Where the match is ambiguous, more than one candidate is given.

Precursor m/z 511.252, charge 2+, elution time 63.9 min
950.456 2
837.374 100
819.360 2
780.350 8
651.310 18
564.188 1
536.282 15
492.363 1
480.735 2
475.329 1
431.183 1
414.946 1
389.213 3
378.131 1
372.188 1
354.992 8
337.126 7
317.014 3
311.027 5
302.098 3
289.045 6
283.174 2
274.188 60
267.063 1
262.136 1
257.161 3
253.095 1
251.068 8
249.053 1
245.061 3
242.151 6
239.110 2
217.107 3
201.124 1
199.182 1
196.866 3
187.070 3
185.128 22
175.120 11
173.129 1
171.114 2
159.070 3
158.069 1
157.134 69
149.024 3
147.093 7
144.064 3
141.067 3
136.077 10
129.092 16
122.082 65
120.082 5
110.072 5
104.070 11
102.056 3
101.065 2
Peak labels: [(175.120, "y1 +R"), (274.188, "y2 +V"), (389.213, "y3 +D"), (536.282, "y4 +F"), (651.310, "y5 +D"), (780.350, "y6 +E"), (837.374, "y7 +G"), (950.456, "y8 +L"), (185.128, "b2 +AL"), (242.151, "b3 +G"), (257.161, "y2-NH3"), (372.188, "y3-NH3"), (819.360, "y7-H2O"), (157.134, "a2"), (171.114, "internal LG"), (187.070, "internal GE"), (302.098, "internal GED"), (378.131, "internal DFD"), (102.056, "imm. E"), (120.082, "imm. F")]
Best candidate: ALGEDFDVR
Confidence in the match: very high
Molecular formula: C44H68N12O16
Monoisotopic mass: 1020.4876 Da
Intensity explained: 63%
Cleavages seen: 8 of 8
Protein match: Chromosome undetermined scaffold_20, whole genome shotgun sequence (KdB2, Q3SD85)
Observed mass: 1020.489 Da
Order taken from the database: none

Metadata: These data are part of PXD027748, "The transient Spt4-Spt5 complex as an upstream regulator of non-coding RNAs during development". organism=Paramecium tetraurelia. Experimental condition: material: whole-cell extract; time: beginning of sexual cycle (meiosis); medium: WGP medium, then starved; extract: anti-FLAG immunoprecipitate. Peptides were produced with trypsin as the protease. Note that the instrument was Q Exactive.